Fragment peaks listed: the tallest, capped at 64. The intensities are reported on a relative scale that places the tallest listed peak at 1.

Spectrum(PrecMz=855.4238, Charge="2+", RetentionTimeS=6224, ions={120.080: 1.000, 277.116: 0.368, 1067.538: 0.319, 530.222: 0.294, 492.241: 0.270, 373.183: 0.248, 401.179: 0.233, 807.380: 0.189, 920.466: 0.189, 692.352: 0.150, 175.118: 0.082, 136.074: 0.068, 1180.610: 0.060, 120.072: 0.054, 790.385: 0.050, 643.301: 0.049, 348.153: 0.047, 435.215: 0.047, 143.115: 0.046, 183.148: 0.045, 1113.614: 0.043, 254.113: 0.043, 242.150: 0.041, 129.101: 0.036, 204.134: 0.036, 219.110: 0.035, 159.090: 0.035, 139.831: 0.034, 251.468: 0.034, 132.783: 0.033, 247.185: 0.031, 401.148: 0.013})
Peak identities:
120.080 → F immonium
129.101 → y1-H2O
204.134 → y2
219.110 → internal-AF
254.113 → b3
277.116 → internal-FE
348.153 → internal-AFE
373.183 → a4
401.179 → b4
435.215 → y5
492.241 → y6
530.222 → b5
643.301 → b6
692.352 → y8
790.385 → b7
807.380 → y9
920.466 → y10
1067.538 → y11
1180.610 → y12
Peptide: (pyro)-QAAFEIFLDSLGGSSGK, 99%
Elemental formula: C77H116N18O26
Calculated mass: 1708.8308 Da
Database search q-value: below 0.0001
From protein: C2 domain-containing protein (PTTT1_LOCUS14182, A0A8J9SZX3)
Residues: 248-264
Stretches of unproven order: Q1-A3, S10-L11, G13-S15, G16-K17

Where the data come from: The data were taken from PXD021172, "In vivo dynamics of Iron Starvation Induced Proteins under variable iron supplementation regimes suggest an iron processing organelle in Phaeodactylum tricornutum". Organism: Phaeodactylum tricornutum. Sample conditions: material: cells. The protease used was trypsin. Instrument = Q Exactive Plus.